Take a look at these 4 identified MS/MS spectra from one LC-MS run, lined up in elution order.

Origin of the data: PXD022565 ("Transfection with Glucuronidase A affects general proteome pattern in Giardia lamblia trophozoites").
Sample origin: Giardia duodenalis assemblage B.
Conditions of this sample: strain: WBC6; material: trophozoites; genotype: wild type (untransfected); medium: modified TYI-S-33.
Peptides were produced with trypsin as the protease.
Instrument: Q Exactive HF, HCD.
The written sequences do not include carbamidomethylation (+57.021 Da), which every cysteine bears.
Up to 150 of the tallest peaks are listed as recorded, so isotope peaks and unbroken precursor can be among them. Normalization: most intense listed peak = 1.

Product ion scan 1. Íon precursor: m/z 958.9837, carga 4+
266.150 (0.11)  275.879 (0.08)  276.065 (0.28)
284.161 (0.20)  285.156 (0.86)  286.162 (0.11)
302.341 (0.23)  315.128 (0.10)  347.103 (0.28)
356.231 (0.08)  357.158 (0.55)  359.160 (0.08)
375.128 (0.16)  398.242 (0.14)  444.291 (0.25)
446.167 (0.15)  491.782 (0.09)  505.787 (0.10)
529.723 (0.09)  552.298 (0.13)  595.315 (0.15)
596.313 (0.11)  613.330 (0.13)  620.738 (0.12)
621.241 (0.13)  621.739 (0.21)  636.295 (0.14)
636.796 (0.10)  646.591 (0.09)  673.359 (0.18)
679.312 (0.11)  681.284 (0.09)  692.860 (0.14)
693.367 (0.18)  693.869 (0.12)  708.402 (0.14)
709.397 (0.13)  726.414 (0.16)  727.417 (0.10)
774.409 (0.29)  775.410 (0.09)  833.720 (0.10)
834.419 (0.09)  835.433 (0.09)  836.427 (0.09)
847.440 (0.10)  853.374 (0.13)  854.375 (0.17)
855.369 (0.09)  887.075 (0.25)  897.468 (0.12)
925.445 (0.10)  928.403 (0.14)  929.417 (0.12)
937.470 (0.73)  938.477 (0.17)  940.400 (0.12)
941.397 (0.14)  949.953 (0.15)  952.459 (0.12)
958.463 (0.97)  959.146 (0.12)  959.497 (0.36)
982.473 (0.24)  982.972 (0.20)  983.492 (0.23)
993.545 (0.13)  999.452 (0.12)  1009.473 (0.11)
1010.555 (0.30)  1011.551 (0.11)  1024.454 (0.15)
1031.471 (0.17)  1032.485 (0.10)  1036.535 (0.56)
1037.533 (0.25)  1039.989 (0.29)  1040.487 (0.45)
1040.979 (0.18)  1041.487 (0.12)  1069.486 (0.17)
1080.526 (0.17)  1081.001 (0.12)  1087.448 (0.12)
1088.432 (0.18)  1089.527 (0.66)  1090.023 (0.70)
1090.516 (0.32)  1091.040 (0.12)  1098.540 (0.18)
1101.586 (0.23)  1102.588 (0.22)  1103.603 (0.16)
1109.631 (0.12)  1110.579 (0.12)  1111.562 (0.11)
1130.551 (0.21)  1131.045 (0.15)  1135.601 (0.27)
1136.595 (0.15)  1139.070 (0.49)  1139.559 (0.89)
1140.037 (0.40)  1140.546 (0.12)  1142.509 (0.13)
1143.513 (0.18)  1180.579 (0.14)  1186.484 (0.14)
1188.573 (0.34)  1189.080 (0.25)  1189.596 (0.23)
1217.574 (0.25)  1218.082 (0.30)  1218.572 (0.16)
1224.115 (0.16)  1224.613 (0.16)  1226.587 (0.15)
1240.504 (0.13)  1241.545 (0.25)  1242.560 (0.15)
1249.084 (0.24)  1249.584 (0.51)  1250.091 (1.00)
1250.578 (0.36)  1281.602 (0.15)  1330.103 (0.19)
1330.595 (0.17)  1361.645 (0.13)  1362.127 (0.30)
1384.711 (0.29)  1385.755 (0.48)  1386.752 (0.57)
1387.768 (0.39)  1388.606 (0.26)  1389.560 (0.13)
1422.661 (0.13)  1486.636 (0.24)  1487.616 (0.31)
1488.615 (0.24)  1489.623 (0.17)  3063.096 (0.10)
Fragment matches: 444.29 [y4], 673.36 [y6], 774.41 [y7], 937.47 [y8], 1036.54 [y9], 1135.60 [y10], 925.45 [y16++], 982.47 [y17++], 1039.99 [y18++], 1089.53 [y19++], 1139.07 [y20++], 1188.57 [y21++], 1224.12 [y22++], 1281.60 [y23++], 1361.65 [y24++], 285.16 [b3], 398.24 [b4], 613.33 [b6], 726.41 [b7], 897.47 [b9], 1010.56 [b10], 1109.63 [b11], 1384.71 [b13], 356.23 [y3-NH3], 1031.47 [y18-NH3++], 1080.53 [y19-H2O++], 1081.00 [y19-NH3++], 1130.55 [y20-NH3++], 595.32 [b6-H2O], 708.40 [b7-H2O], 993.55 [b10-NH3], 347.10 [int CDA], 446.17 [int VCDA], 286.16 [b3 isotope], 596.31 [b6-H2O isotope], 727.42 [b7 isotope], 775.41 [y7 isotope], 938.48 [y8 isotope], 982.97 [y17++ isotope], 1011.55 [b10 isotope], 1037.53 [y9 isotope], 1040.49 [y18++ isotope], 1090.02 [y19++ isotope], 1090.52 [y19++ 2nd isotope], 1131.05 [y20-NH3++ isotope], 1136.60 [y10 isotope], 1189.08 [y21++ isotope], 1224.61 [y22++ isotope]
Best candidate: NAVLNTIGNIVCDAVVVDNNEDNNKVVYTNDAVVR via the M+2 peak
ID confidence: 99%

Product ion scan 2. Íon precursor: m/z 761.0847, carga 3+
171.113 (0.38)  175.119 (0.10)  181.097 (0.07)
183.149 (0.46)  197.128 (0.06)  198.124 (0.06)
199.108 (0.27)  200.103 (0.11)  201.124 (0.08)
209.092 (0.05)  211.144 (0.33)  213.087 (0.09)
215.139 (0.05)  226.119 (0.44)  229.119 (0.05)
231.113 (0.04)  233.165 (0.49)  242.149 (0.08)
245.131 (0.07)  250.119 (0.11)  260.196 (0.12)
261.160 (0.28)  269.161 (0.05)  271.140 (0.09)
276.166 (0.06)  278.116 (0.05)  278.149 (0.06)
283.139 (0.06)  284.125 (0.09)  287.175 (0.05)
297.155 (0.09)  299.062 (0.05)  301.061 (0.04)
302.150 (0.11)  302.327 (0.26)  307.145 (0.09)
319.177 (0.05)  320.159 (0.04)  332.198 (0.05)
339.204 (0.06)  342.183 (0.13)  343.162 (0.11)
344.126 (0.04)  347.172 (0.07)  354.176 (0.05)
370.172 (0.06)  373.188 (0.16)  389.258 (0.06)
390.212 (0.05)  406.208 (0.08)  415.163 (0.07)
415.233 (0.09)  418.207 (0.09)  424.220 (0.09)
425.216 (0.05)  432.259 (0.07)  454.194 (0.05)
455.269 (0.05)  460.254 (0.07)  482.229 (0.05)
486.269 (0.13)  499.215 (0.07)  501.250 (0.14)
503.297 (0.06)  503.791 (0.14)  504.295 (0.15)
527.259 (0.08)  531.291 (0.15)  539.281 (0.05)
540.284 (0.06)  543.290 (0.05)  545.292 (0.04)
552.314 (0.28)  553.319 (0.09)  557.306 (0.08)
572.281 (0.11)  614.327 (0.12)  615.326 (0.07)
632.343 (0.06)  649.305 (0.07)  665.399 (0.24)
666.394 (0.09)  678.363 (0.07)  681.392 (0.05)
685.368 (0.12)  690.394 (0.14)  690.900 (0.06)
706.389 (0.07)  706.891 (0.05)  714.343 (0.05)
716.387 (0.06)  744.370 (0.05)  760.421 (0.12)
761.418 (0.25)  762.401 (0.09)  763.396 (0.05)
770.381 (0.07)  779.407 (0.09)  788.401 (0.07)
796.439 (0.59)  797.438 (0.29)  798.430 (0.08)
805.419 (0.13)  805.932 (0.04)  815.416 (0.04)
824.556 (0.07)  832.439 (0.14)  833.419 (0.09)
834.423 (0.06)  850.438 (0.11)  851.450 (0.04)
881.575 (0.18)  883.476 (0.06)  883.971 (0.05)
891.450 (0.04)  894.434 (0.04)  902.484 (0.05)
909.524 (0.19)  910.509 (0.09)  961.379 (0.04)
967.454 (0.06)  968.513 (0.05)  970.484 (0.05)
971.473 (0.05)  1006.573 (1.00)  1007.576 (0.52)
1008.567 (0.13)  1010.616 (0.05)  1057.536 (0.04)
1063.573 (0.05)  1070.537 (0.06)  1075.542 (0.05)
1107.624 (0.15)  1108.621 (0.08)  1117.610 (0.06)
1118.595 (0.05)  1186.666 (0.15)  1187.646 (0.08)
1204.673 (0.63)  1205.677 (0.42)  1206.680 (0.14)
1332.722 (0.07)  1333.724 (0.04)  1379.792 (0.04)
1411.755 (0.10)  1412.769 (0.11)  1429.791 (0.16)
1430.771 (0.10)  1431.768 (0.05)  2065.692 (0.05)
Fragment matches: 175.12 [y1], 276.17 [y2], 389.26 [y3], 552.31 [y4], 665.40 [y5], 796.44 [y6], 909.52 [y7], 455.27 [y7++], 1006.57 [y8], 503.79 [y8++], 1107.62 [y9], 1204.67 [y10], 1332.72 [y12], 1429.79 [y13], 261.16 [b2], 332.20 [b3], 460.25 [b5], 531.29 [b6], 678.36 [b7], 779.41 [b8], 850.44 [b9], 1075.54 [b12], 390.21 [y6-NH3++], 1186.67 [y10-H2O], 1187.65 [y10-NH3], 1411.76 [y13-H2O], 1412.77 [y13-NH3], 706.39 [y13-H2O++], 832.44 [b9-H2O], 1057.54 [b12-H2O], 233.17 [a2], 432.26 [a5], 503.30 [a6], 171.11 [int PT-CO], 181.10 [int PT-H2O], 183.15 [int PI-CO], 197.13 [int LT-H2O], 199.11 [int PT], 200.10 [int AGA], 211.14 [int PI], 215.14 [int LT], 226.12 [int APG], 242.15 [int LAG], 245.13 [int IM], 271.14 [int AGAA], 297.16 [int APGA], 302.15 [int AFT-H2O], 320.16 [int AFT], 342.18 [int PIM], 347.17 [int GAAF], 424.22 [int PGAPT], 540.28 [int PTPIM], 504.30 [y8++ isotope], 553.32 [y4 isotope], 706.89 [y13-H2O++ isotope], 797.44 [y6 isotope], 1007.58 [y8 isotope], 1108.62 [y9 isotope], 1205.68 [y10 isotope], 1206.68 [y10 2nd isotope], 1333.72 [y12 isotope]
Best candidate: FLAGAAFTAPGAPTPIMIYLTR via the M+2 peak
ID confidence: 99%

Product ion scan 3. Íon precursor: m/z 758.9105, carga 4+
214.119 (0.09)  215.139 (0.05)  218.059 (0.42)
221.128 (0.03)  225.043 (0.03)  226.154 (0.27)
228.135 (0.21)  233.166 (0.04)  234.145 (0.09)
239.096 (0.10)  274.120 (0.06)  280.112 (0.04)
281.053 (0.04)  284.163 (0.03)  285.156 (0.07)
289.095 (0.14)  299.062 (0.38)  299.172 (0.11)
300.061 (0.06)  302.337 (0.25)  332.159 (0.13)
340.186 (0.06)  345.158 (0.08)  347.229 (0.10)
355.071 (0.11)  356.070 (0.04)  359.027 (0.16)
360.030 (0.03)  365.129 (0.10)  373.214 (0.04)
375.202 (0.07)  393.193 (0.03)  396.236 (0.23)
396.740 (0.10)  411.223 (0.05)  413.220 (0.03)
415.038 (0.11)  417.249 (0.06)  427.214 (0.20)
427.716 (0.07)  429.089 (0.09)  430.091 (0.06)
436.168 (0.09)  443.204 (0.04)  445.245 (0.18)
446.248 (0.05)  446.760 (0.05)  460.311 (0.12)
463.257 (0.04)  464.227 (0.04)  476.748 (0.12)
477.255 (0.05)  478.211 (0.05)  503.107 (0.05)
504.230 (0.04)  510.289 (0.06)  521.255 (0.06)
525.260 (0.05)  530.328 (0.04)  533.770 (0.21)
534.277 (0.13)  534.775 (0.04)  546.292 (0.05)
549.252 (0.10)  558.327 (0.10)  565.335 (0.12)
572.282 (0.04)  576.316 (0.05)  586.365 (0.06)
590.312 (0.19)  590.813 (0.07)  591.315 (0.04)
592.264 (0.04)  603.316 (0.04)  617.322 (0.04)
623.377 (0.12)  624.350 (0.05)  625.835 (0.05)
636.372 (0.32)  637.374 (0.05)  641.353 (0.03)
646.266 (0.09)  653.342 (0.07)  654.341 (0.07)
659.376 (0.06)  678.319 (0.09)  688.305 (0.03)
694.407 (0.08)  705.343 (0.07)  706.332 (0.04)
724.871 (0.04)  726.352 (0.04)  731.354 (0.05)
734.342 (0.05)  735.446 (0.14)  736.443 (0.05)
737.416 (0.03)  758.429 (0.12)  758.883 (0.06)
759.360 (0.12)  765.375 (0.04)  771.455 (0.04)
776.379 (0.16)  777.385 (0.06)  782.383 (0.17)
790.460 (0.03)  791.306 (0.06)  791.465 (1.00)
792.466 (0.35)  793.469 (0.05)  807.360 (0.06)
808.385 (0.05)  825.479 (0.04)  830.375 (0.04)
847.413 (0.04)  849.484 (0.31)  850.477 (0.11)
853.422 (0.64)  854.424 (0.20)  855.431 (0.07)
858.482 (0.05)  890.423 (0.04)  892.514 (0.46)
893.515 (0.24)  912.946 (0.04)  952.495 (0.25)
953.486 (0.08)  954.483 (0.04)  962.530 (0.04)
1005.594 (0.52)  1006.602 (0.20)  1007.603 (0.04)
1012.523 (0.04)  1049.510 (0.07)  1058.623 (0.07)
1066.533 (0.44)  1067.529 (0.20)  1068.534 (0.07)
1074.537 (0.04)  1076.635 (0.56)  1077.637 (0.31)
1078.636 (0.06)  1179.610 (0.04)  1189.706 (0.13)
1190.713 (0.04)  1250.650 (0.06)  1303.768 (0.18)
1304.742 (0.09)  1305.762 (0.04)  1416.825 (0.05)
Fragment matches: 234.15 [y2], 347.23 [y3], 460.31 [y4], 623.38 [y5], 694.41 [y6], 791.47 [y7], 396.24 [y7++], 892.51 [y8], 446.76 [y8++], 1005.59 [y9], 1076.64 [y10], 1189.71 [y11], 1303.77 [y12], 218.06 [b2], 443.20 [b4], 653.34 [b6], 782.38 [b7], 853.42 [b8], 427.21 [b8++], 952.50 [b9], 476.75 [b9++], 1066.53 [b10], 533.77 [b10++], 1179.61 [b11], 590.31 [b11++], 1250.65 [b12], 625.84 [b12++], 654.34 [b13++], 1058.62 [y10-H2O], 1049.51 [b10-NH3], 525.26 [b10-NH3++], 617.32 [b12-NH3++], 912.95 [b17-NH3++], 214.12 [int VN], 215.14 [int LT], 226.15 [int PK], 228.14 [int NI], 285.16 [int AVN], 289.10 [int AGC], 299.17 [int NIA], 332.16 [int PAY], 340.19 [int PIE], 365.13 [int GCF], 375.20 [int FIN], 411.22 [int PIEA], 445.25 [int PAYL], 478.21 [int GCFI], 510.29 [int PIEAV], 558.33 [int PAYLL], 565.34 [int PKPIE], 636.37 [int PKPIEA], 396.74 [y7++ isotope], 427.72 [b8++ isotope], 446.25 [int PAYL isotope], 590.81 [b11++ isotope], 591.32 [b11++ 2nd isotope], 637.37 [int PKPIEA isotope], 792.47 [y7 isotope], 793.47 [y7 2nd isotope], 854.42 [b8 isotope], 855.43 [b8 2nd isotope], 893.52 [y8 isotope], 1006.60 [y9 isotope], 1007.60 [y9 2nd isotope], 1067.53 [b10 isotope], 1068.53 [b10 2nd isotope], 1077.64 [y10 isotope], 1078.64 [y10 2nd isotope], 1190.71 [y11 isotope]
Best candidate: GCPKPIEAVNIAGCFINIALTPAYLLSK via the M+2 peak
ID confidence: 98%

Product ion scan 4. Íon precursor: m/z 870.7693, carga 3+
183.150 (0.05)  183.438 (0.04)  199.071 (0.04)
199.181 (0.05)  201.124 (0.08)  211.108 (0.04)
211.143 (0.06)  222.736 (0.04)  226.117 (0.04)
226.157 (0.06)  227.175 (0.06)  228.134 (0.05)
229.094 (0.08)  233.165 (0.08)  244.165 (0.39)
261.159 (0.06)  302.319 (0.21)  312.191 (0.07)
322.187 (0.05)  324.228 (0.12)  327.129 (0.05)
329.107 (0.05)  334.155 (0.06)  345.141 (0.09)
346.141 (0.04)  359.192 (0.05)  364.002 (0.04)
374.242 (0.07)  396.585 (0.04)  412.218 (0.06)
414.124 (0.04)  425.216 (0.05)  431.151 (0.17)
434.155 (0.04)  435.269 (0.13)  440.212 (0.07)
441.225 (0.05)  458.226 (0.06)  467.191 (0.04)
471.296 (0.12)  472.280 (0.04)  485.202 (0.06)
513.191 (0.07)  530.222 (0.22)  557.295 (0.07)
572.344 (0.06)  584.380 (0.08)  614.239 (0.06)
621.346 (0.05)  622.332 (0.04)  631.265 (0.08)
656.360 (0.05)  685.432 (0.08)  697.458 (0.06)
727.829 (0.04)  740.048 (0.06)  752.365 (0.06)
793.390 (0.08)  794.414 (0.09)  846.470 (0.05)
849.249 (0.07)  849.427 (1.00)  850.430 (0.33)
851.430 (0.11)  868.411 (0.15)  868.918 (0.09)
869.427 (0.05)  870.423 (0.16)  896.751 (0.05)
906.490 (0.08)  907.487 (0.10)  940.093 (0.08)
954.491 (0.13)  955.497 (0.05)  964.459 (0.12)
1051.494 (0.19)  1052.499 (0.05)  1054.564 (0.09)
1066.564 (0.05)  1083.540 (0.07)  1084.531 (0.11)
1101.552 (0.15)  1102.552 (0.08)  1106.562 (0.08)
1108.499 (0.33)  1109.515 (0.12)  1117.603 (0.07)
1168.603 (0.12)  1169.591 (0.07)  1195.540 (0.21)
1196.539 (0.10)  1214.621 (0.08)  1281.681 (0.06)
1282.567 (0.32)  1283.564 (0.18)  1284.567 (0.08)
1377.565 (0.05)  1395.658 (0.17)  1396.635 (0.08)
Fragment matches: 322.19 [y2], 435.27 [y3], 621.35 [y5], 752.37 [y6], 849.43 [y7], 425.22 [y7++], 964.46 [y8], 1051.49 [y9], 1108.50 [y10], 1195.54 [y11], 1282.57 [y12], 1395.66 [y13], 431.15 [b4], 530.22 [b5], 631.27 [b6], 954.49 [b9], 1101.55 [b10], 1214.62 [b11], 414.12 [b4-NH3], 513.19 [b5-NH3], 614.24 [b6-NH3], 1083.54 [b10-H2O], 1084.53 [b10-NH3], 183.15 [int PL-CO], 199.18 [int LL-CO], 201.12 [int VT], 211.14 [int PL], 227.18 [int LL], 229.09 [int NN], 233.17 [int LF-CO], 261.16 [int LF], 312.19 [int TPL], 324.23 [int PLL], 374.24 [int LLF], 412.22 [int NVTP], 471.30 [int PLLF], 584.38 [int PLLFI], 850.43 [y7 isotope], 851.43 [y7 2nd isotope], 955.50 [b9 isotope], 1052.50 [y9 isotope], 1102.55 [b10 isotope], 1196.54 [y11 isotope], 1283.56 [y12 isotope], 1284.57 [y12 2nd isotope]
Best candidate: DSNNVTPLLFILSSGSDPMADLFR via the M+1 peak
ID confidence: 99%